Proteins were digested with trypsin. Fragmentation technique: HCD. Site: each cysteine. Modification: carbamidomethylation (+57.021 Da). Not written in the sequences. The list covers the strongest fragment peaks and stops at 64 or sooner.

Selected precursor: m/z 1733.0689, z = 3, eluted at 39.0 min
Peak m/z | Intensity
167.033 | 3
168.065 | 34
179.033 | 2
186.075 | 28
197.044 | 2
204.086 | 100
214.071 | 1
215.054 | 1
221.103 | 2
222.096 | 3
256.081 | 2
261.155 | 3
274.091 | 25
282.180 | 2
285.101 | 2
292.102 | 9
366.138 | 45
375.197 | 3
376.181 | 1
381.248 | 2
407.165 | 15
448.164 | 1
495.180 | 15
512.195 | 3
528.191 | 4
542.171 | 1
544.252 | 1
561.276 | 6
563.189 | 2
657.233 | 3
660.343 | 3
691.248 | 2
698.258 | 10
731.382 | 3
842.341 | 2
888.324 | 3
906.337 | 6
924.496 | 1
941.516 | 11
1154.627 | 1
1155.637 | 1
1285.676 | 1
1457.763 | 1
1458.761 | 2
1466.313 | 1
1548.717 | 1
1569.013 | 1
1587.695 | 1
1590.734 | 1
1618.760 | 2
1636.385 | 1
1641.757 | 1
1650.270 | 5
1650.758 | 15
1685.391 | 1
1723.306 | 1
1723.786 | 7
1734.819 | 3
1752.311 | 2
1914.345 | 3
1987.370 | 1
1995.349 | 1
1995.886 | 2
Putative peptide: unknown